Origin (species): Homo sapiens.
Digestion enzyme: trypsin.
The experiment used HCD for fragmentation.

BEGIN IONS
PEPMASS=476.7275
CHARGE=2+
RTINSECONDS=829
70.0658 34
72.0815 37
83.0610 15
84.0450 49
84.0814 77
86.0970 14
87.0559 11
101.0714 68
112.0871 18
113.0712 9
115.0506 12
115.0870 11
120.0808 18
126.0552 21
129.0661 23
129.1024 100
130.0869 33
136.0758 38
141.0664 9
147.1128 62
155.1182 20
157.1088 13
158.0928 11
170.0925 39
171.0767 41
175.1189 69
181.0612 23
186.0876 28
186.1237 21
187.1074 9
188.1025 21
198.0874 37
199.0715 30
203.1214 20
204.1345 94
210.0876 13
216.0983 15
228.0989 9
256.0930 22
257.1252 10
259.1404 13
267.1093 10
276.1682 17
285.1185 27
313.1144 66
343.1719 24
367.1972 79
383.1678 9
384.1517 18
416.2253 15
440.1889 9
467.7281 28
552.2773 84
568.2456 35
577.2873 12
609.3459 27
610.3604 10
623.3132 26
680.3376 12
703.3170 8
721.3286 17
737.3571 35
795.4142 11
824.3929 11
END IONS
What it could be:
1. QSGGAGQYGK (secure)
Modifications: none
Molecular formula: C39H61N13O15
Theoretical neutral mass: 951.4410 Da
Precursor mass error: -0.6 ppm
Intensity explained: 64%
Bond coverage: 8 of 9
From protein: Elongation factor G, mitochondrial (GFM1, Q96RP9)
Species: Homo sapiens
Fragment ions:
147.11,y1
204.13,y2
367.20,y3
552.28,y5
623.31,y6
680.34,y7
737.36,y8
824.39,y9
216.10,b2
129.10,y1-H2O
130.09,y1-NH3
186.12,y2-H2O
187.11,y2-NH3
198.09,b2-H2O
199.07,b2-NH3
256.09,b3-NH3
313.11,b4-NH3
383.17,b5-H2O
384.15,b5-NH3
440.19,b6-H2O
568.25,b7-H2O
101.07,a1
188.10,a2
87.06,int GG-CO
115.05,int GG
129.07,int GA
158.09,int GQ-CO
186.09,int GQ
257.13,int AGQ
84.05,immonium Q-NH3
84.08,immonium K-NH3
136.08,immonium Y